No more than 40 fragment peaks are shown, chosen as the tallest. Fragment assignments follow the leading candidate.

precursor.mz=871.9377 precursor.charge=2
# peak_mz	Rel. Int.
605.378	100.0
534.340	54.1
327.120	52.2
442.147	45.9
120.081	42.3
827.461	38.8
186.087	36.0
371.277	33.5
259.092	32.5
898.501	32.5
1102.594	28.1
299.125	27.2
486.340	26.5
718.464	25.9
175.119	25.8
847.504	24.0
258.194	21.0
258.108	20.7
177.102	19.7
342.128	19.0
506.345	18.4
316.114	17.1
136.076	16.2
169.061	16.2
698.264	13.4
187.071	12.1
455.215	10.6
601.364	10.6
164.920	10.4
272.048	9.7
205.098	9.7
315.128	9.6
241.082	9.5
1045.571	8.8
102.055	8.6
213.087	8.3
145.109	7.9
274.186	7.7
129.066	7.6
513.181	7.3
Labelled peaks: b1 = 258.19; b2 = 371.28; b3 = 534.34; b4 = 605.38; b5 = 718.46; b6 = 847.50; y2-H2O = 258.11; y2-NH3 = 259.09; y3-H2O = 315.13; y3-NH3 = 316.11; a3 = 506.35; int. EG-H2O = 169.06; int. GF-CO = 177.10; int. GQ = 186.09; int. EG = 187.07; int. GF = 205.10; imm. E = 102.06; imm. F = 120.08; imm. Y = 136.08; tag ion = 145.11
Ranked matches:
  (itraq4)-LLYAIEETEGFGQE, very likely
Theoretical neutral mass: 1741.8532 Da | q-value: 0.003 | Source protein: NEDD4-like E3 ubiquitin-protein ligase WWP2 (Wwp2, Q9DBH0) | Organism: Mus musculus | Neutral mass: 1741.861 Da | Order not shown by the fragments: E7-E14

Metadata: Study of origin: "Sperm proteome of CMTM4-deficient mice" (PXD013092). Organism of origin: Mus musculus. Sample details: material: sperm; itraq mix: Cmtm4 knockout and wild type. Protease for the digest: trypsin. Run on Q Exactive.